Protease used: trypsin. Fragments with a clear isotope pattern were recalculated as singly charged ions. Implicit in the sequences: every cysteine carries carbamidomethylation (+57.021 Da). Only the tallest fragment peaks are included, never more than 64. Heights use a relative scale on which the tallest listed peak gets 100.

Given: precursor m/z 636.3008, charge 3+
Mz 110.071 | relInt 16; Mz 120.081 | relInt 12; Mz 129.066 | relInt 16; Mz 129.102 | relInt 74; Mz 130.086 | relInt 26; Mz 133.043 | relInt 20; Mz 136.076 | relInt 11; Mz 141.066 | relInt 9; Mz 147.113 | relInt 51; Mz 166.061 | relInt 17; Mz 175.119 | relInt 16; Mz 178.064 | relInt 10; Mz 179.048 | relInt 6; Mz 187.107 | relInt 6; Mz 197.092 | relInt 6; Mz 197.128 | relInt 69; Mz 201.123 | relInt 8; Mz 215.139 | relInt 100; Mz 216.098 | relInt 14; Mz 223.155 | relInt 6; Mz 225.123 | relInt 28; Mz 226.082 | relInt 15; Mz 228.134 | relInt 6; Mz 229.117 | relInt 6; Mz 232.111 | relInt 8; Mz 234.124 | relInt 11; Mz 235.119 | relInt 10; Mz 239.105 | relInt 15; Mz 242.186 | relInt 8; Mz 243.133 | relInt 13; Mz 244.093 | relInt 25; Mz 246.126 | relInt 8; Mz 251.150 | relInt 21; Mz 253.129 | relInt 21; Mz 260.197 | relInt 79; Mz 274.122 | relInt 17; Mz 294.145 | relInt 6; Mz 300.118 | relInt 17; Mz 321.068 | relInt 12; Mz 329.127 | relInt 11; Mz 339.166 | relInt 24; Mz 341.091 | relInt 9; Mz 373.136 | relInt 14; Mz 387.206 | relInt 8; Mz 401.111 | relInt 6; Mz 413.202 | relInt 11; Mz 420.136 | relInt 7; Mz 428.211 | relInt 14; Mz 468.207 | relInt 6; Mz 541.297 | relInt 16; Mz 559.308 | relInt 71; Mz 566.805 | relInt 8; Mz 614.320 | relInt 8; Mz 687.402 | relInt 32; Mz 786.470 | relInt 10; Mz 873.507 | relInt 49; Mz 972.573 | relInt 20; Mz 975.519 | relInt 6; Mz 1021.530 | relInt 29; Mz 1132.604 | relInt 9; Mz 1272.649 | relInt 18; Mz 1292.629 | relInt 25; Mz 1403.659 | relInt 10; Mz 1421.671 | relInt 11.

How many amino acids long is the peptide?
It has 16 residues.

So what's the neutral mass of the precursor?
1905.881 Da, obtained as 3 × (m/z − 1.00728).

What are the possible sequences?
ELNEECCVSVKPSDLK
Estimated confidence: high

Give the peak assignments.
129.102 (y(1)-H2O); 130.086 (y(1)-NH3); 133.043 (immonium C(cam)); 147.113 (y(1)); 187.107 (internal VS); 201.123 (internal DL-CO); 215.139 (a(2)); 216.098 (internal NE-CO); 225.123 (b(2)-H2O); 226.082 (internal NE-H2O); 228.134 (internal LN); 229.117 (internal DL); 242.186 (y(2)-H2O); 243.133 (b(2)); 244.093 (internal NE); 260.197 (y(2)); 300.118 (internal PSD); 321.068 (internal CC); 339.166 (b(3)-H2O); 373.136 (internal NEE); 413.202 (internal PSDL); 420.136 (internal CCV); 428.211 (internal KPSD); 468.207 (b(4)-H2O); 541.297 (y(5)-H2O); 559.308 (y(5)); 566.805 (y(10)^2); 687.402 (y(6)); 786.470 (y(7)); 873.507 (y(8)); 972.573 (y(9)); 1132.604 (y(10)); 1292.629 (y(11)); 1403.659 (y(12)-H2O); 1421.671 (y(12))

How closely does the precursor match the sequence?
Against the calculated m/z of 636.3010, the error is -0.3 ppm.

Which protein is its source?
Oxidized purine nucleoside triphosphate hydrolase (SFRICE_041198, A0A2H1X285, Spodoptera frugiperda), residues 52 to 67; the same sequence is also encoded elsewhere (other genes: 1).

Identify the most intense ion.
It is a(2) at m/z 215.139: the first 2 residues (EL), charge 1+, minus CO.

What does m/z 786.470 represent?
The peak at m/z 786.470 comes from y(7), that is, the last 7 residues (VKPSDLK), charge 1+.